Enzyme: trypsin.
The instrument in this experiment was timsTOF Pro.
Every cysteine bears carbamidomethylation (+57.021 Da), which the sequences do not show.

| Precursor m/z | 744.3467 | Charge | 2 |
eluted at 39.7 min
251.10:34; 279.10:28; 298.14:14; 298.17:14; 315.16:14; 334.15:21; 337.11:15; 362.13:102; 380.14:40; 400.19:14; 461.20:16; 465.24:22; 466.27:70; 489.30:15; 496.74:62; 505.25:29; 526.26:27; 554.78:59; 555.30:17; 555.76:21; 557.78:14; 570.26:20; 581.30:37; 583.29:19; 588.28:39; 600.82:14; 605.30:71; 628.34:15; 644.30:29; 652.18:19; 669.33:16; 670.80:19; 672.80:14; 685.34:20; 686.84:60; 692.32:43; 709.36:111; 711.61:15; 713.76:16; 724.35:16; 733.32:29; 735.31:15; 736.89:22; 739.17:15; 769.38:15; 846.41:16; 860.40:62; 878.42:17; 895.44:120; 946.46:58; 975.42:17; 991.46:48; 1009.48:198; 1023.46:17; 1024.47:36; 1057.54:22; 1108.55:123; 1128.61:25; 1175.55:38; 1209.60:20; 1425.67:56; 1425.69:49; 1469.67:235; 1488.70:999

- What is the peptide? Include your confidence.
  1. DYTVNWQDKYR (99%)

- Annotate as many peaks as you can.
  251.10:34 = a2; 279.10:28 = b2; 298.14:14 = ?; 298.17:14 = ?; 315.16:14 = ?; 334.15:21 = ?; 337.11:15 = ?; 362.13:102 = b3-H2O; 380.14:40 = b3; 400.19:14 = ?; 461.20:16 = b4-H2O; 465.24:22 = ?; 466.27:70 = y3; 489.30:15 = ?; 496.74:62 = y7-NH3 2+; 505.25:29 = y7 2+; 526.26:27 = ?; 554.78:59 = y8 2+; 555.30:17 = ?; 555.76:21 = ?; 557.78:14 = ?; 570.26:20 = ?; 581.30:37 = y4; 583.29:19 = ?; 588.28:39 = ?; 600.82:14 = ?; 605.30:71 = y9 2+; 628.34:15 = ?; 644.30:29 = ?; 652.18:19 = ?; 669.33:16 = ?; 670.80:19 = ?; 672.80:14 = ?; 685.34:20 = ?; 686.84:60 = y10 2+; 692.32:43 = ?; 709.36:111 = y5; 711.61:15 = ?; 713.76:16 = ?; 724.35:16 = ?; 733.32:29 = ?; 735.31:15 = ?; 736.89:22 = ?; 739.17:15 = ?; 769.38:15 = ?; 846.41:16 = ?; 860.40:62 = ?; 878.42:17 = y6-NH3; 895.44:120 = y6; 946.46:58 = ?; 975.42:17 = ?; 991.46:48 = y7-H2O; 1009.48:198 = y7; 1023.46:17 = ?; 1024.47:36 = ?; 1057.54:22 = ?; 1108.55:123 = y8; 1128.61:25 = ?; 1175.55:38 = ?; 1209.60:20 = y9; 1425.67:56 = ?; 1425.69:49 = ?; 1469.67:235 = ?; 1488.70:999 = ?

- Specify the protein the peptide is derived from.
  alpha-glucosidase (A0A8C1UIW6, Cyprinus carpio), residues 911 to 921 (shared; other genes: 10).